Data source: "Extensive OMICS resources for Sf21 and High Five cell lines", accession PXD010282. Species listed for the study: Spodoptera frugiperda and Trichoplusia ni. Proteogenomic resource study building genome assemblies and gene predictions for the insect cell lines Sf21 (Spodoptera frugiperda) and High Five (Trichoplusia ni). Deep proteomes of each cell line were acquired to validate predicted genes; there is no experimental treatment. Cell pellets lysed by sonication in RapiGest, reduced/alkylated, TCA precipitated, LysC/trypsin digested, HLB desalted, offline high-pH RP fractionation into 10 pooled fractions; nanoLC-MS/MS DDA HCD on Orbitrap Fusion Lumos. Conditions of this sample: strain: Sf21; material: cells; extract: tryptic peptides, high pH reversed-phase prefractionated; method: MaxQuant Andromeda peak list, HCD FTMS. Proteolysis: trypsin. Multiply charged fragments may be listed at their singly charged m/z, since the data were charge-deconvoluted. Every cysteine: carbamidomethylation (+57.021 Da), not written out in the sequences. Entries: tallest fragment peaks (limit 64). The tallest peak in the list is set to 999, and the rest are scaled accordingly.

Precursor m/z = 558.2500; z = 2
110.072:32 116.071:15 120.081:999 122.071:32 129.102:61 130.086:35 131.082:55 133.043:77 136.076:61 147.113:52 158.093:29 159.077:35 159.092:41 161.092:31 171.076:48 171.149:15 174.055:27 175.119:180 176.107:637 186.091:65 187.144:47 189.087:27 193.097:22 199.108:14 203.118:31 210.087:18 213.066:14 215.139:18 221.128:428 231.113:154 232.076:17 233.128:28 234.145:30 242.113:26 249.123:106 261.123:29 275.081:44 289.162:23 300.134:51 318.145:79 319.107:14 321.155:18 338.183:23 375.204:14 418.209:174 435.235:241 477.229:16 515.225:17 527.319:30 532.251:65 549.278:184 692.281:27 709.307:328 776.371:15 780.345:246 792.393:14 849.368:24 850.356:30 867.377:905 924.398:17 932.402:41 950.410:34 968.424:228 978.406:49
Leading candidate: FTSACNPYR, near certain, 99%
Order not shown by the fragments: none
Peaks accounted for: 120.081 (immonium F), 131.082 (internal SA-CO), 133.043 (immonium C(cam)), 136.076 (immonium Y), 158.093 (y1-NH3), 159.077 (internal SA), 161.092 (internal TS-CO), 171.076 (internal TS-H2O), 175.119 (y1), 189.087 (internal TS), 221.128 (a2), 231.113 (b2-H2O), 232.076 (internal AC), 233.128 (internal PY-CO), 249.123 (b2), 261.123 (internal PY), 275.081 (internal CN), 318.145 (b3-H2O), 319.107 (internal SAC), 321.155 (y2-NH3), 338.183 (y2), 418.209 (y3-NH3), 435.235 (y3), 532.251 (y4-NH3), 549.278 (y4), 692.281 (y5-NH3), 709.307 (y5), 780.345 (y6), 849.368 (y7-H2O), 850.356 (y7-NH3), 867.377 (y7), 950.410 (y8-H2O), 968.424 (y8)